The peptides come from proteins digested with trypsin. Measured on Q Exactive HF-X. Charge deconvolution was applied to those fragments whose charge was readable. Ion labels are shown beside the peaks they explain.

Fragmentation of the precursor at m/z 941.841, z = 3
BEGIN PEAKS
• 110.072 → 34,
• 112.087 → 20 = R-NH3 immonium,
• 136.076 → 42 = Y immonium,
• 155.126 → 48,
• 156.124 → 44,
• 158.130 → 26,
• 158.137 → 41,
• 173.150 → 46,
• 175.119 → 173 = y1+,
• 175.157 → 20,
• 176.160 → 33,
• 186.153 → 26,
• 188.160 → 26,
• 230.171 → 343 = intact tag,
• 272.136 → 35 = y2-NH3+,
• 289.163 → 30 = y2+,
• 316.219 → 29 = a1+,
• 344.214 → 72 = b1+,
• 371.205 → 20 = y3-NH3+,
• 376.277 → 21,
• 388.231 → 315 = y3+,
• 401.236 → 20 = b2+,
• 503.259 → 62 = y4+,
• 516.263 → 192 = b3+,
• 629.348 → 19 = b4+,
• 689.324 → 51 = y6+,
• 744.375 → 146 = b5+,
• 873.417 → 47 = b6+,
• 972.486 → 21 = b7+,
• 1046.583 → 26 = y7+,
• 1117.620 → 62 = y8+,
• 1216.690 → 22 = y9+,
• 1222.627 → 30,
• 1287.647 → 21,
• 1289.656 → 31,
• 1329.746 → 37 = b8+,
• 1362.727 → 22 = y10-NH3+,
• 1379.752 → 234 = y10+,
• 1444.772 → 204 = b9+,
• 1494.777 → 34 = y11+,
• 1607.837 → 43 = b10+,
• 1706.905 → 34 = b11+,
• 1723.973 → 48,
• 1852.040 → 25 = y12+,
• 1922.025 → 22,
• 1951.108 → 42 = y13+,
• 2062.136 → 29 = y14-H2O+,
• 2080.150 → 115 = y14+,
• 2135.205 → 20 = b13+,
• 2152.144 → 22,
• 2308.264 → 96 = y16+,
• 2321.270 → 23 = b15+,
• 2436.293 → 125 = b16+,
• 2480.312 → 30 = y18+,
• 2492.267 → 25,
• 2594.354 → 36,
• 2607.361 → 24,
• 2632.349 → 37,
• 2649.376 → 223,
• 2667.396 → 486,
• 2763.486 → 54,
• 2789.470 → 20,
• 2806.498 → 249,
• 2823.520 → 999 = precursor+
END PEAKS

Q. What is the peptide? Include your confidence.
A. [TMT6plex]-NGDLDEVK[TMT6plex]DYVAK[TMT6plex]GEDVNR [99%]

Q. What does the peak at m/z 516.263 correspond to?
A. Peak at m/z 516.263, assigned b3+: the first 3 residues (NGD), charge 1+.

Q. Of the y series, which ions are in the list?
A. y1, y2, y3, y4, y6, y7, y8, y9, y10, y11, y12, y13, y14, y16 and y18.